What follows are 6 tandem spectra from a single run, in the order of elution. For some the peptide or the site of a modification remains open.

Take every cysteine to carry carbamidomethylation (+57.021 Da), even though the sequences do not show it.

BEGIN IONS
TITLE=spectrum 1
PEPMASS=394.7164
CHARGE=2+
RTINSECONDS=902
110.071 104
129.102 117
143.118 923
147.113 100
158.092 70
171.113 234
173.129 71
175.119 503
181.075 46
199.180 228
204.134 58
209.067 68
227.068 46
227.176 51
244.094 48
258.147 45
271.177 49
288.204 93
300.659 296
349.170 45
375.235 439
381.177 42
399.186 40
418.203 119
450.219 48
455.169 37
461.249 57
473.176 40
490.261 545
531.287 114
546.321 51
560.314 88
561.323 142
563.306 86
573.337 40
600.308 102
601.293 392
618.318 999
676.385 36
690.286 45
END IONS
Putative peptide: GLQDSIR
Match confidence: highly likely
Modified residues: none; Bonds covered: 5 of 6; Precursor neutral mass: 787.418 Da
Explained peaks: y1 +R (175.119) | y2 +I (288.204) | y3 +S (375.235) | y4 +D (490.261) | y5 +Q (618.318) | b2 +GL (171.113) | y1-NH3 (158.092) | y5-H2O (600.308) | y5-NH3 (601.293) | y5-H2O^2 (300.659) | a2 (143.118) | a3 (271.177) | QD internal (244.094)

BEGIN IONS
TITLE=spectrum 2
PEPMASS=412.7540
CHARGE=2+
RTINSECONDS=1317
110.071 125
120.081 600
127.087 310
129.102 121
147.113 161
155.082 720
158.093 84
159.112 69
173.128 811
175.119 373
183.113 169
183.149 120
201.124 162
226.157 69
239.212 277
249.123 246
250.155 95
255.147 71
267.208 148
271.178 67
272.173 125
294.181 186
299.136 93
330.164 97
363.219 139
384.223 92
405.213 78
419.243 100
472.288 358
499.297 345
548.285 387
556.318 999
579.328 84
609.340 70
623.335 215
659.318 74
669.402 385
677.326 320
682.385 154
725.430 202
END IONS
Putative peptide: ARPRAPR isolated at M+1
Match confidence: about even
Alternatives: GPALTPIR [less likely]
Precursor neutral mass: 823.493 Da (M+1 peak)
Explained peaks for the first candidate: y1 +R (175.119) | y2 +P (272.173) | y4^2 +RA (250.155) | y1-NH3 (158.093) | y2-NH3 (255.147) | y5-NH3 (579.328)

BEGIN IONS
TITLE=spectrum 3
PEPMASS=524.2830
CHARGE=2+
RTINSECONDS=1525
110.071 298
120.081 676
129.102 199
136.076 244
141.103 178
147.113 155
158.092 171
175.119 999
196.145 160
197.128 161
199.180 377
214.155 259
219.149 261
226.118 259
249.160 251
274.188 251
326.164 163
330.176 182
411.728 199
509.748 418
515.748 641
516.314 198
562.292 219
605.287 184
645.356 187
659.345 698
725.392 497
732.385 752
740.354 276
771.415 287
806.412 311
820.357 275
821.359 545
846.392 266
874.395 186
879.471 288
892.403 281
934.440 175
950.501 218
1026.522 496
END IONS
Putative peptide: QLFPSGGSVR
Match confidence: highly likely
Modified residues: none; Bonds covered: 5 of 9; Precursor neutral mass: 1046.551 Da
Explained peaks: y1 +R (175.119) | y2 +V (274.188) | y6 (562.292) | y7 +P (659.345) | y7^2 (330.176) | y8 +F (806.412) | y1-NH3 (158.092) | a2 (214.155) | immonium F (120.081)

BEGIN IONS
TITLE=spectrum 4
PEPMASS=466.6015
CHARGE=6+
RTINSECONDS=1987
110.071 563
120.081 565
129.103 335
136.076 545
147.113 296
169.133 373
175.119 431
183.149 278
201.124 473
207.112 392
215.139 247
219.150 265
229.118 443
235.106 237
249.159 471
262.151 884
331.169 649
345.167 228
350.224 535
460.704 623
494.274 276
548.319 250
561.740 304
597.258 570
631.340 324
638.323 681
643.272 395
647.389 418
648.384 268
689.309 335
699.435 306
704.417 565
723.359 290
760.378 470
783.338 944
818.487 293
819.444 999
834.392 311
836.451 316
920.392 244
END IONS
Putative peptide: not identified
Precursor neutral mass: 2793.565 Da

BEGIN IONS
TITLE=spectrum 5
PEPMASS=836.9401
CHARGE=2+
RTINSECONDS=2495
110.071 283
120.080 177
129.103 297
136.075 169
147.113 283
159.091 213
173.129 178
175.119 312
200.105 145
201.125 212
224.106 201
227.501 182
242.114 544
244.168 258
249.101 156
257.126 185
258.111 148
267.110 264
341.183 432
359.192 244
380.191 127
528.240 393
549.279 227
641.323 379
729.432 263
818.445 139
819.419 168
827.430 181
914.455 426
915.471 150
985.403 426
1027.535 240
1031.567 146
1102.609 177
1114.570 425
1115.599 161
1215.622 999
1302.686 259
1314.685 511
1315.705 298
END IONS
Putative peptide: no confident match
Precursor neutral mass: 1671.866 Da

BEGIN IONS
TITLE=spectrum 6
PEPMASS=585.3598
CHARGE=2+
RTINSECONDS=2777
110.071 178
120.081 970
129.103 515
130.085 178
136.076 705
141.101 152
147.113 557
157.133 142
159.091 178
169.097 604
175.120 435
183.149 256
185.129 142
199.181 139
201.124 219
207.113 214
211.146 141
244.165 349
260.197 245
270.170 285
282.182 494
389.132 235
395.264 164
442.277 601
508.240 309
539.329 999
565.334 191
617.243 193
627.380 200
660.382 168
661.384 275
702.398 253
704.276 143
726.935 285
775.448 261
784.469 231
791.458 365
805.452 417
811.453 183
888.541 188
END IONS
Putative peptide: not identified
Precursor neutral mass: 1168.705 Da

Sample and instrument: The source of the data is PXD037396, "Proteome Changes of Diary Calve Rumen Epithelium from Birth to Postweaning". The sample is from Bos taurus. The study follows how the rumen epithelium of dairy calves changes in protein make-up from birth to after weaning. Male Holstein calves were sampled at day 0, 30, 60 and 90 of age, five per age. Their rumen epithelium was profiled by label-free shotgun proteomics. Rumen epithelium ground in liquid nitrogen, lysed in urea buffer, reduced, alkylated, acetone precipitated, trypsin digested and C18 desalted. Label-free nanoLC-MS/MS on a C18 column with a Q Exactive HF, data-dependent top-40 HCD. Sample details: strain: Holstein; material: rumen epithelium. Proteins were subjected to digestion with trypsin. MS/MS on Q Exactive HF, fragmentation by HCD.